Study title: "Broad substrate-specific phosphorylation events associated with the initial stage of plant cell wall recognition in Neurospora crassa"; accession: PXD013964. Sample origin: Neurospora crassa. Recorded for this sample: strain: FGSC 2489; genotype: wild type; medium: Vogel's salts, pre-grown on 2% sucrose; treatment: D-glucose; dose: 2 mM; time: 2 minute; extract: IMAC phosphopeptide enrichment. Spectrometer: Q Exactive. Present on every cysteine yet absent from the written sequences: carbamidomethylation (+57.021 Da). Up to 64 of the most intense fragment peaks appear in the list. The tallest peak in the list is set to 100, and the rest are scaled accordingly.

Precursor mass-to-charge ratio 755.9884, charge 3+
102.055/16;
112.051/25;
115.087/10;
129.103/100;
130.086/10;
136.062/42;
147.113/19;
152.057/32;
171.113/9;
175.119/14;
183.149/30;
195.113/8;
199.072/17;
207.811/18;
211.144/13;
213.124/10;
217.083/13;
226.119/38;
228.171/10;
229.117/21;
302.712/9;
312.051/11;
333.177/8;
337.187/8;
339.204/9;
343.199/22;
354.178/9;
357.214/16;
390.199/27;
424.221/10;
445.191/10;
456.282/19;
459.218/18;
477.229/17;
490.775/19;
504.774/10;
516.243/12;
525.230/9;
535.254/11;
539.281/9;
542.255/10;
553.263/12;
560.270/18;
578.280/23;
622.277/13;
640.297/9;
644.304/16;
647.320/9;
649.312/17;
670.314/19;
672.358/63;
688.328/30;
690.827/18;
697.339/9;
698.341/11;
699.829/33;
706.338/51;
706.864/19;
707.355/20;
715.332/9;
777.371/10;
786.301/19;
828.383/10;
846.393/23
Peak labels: 147.11 [y1]; 333.18 [y3]; 390.20 [y4]; 477.23 [y5]; 578.28 [y6]; 649.31 [y7]; 706.34 [y8]; 777.37 [y9]; 228.17 [b2]; 357.21 [b3]; 456.28 [b4]; 672.36 [b6]; 129.10 [y1-H2O]; 130.09 [y1-NH3]; 459.22 [y5-H2O]; 560.27 [y6-H2O]; 688.33 [y8-H2O]; 846.39 [y10-H3PO4]; 211.14 [b2-NH3]; 339.20 [b3-H2O]; 516.24 [b9-H2O 2+]; 504.77 [b10-H3PO4 2+]; 445.19 [internal-EVSE]; 102.06 [Imm-E]
Leading candidate: KVEVSEPLS[Phospho]GSES[Phospho]AGATSGGEK (medium); else KVEVSEPLSGS[Phospho]ES[Phospho]AGATSGGEK (very low)